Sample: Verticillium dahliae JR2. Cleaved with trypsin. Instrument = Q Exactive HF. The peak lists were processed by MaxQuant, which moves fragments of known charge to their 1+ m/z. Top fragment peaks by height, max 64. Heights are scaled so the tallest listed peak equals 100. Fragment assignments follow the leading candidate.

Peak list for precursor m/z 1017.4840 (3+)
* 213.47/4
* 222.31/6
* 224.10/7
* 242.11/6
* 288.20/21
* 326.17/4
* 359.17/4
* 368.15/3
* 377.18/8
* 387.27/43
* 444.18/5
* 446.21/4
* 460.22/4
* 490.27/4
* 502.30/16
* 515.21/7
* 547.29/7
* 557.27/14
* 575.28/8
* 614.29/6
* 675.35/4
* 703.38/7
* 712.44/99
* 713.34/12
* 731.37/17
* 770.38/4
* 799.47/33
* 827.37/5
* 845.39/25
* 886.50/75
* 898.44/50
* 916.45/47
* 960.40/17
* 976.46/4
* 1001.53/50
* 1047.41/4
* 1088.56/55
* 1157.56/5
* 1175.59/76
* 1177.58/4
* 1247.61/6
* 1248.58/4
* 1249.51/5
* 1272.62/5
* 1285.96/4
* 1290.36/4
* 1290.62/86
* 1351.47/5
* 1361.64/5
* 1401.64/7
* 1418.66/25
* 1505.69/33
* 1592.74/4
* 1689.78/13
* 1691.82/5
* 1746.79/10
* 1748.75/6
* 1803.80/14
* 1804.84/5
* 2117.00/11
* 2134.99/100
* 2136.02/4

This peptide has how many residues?
A total of 31 residues.

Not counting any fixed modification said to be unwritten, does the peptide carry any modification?
Nope.

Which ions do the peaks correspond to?
288.20  y2
387.27  y3
502.30  y4
712.44  y6
799.47  y7
886.50  y8
1001.53  y9
1088.56  y10
1175.59  y11
1290.62  y12
1418.66  y13
1505.69  y14
1592.74  y15
1689.78  y16
845.39  y16 2+
1746.79  y17
1803.80  y18
2134.99  y21
242.11  b3
575.28  b6
731.37  b8
916.45  b10
1247.61  b13
1361.64  b15
1272.62  y12-H2O
1401.64  y13-NH3
2117.00  y21-H2O
224.10  b3-H2O
444.18  b5-H2O
557.27  b6-H2O
614.29  b7-H2O
770.38  b9-H2O
898.44  b10-H2O
547.29  a6
703.38  a8
326.17  int. PLD
359.17  int. FGGP
446.21  int. PSFGG
460.22  int. QPSF
515.21  int. PSSQD

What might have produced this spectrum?
GPSYGLGVGQPSFGGPSSQDSSDSSPLDVIR
Reliability: 99%

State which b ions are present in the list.
b3, b6, b8, b10, b13 and b15.